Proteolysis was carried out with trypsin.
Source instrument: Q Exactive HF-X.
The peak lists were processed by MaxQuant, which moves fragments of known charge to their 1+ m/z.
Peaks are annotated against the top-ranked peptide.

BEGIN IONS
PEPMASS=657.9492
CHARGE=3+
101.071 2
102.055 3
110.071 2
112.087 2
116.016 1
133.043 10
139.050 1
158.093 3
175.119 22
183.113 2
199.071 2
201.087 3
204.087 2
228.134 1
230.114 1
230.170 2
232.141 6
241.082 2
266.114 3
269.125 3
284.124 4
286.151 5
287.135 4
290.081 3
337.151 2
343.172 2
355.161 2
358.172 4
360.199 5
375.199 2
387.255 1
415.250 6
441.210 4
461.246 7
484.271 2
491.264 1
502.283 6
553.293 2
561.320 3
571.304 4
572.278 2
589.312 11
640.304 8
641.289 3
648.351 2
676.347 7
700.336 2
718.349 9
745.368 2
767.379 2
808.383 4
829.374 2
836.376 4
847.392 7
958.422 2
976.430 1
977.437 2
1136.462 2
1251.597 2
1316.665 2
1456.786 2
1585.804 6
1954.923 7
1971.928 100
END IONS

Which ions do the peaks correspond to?
  101.071 imm(Q)
  102.055 imm(E)
  112.087 imm(R-NH3)
  133.043 imm(C(cam))
  158.093 y1-NH3
  175.119 y1
  230.170 tag ion
  232.141 y2
  269.125 internal-TQG-H2O
  286.151 y5-H2O++
  287.135 internal-TQG
  343.172 y3-NH3
  358.172 internal-QTQ
  360.199 y3
  387.255 a3
  415.250 b3
  461.246 y4
  484.271 b4-H2O
  502.283 b4
  561.320 a5
  571.304 b5-H2O
  572.278 y5-NH3
  589.312 b5
  648.351 a6
  676.347 b6
  700.336 y6-H2O
  718.349 y6
  808.383 a7
  829.374 y7-H2O
  836.376 b7
  847.392 y7
  958.422 y8-H2O
  976.430 y8
  1136.462 y9

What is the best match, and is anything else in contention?
(tmt)-GGASSSC(cam)C(cam)EEEQTQGR
Posterior probability: 99%